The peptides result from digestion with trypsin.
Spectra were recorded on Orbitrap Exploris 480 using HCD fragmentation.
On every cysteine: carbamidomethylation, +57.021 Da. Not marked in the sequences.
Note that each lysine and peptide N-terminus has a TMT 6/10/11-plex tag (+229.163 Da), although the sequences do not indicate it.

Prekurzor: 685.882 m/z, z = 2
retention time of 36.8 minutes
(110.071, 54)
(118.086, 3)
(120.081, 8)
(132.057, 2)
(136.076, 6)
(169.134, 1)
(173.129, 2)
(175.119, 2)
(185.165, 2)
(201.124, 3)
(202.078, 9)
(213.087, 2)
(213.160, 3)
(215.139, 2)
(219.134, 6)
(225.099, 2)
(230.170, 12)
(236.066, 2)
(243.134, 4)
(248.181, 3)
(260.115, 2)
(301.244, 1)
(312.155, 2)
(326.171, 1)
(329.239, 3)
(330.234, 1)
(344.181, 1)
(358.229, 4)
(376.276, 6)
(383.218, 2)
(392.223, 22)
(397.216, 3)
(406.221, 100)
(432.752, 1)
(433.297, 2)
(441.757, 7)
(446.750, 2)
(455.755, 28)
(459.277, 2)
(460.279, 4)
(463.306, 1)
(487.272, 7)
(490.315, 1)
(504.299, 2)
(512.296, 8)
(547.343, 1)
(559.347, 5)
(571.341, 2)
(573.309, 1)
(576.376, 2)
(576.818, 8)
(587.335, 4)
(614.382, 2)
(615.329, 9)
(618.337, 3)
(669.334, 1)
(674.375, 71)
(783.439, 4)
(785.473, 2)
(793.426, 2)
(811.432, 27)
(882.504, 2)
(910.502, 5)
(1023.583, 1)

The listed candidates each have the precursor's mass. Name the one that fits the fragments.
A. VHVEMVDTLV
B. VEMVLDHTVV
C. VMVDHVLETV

Chosen: C (VMVDHVLETV). Matching the b and y ions to the spectrum gives 2 for A, 2 for B and 13 for C.

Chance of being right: 99%
Peaks accounted for:
118.086 → y1
219.134 → y2
329.239 → b1
460.279 → b2
559.347 → b3
674.375 → b4
811.432 → b5
406.221 → b5++
910.502 → b6
455.755 → b6++
1023.583 → b7
512.296 → b7++
576.818 → b8++
201.124 → y2-H2O
793.426 → b5-H2O
397.216 → b5-H2O++
446.750 → b6-H2O++
618.337 → b9-H2O++
301.244 → a1
783.439 → a5
882.504 → a6
185.165 → int. VL-CO
213.160 → int. VL
215.139 → int. LE-CO
243.134 → int. LE
326.171 → int. LET-H2O
344.181 → int. LET
110.071 → immonium H
230.170 → intact tag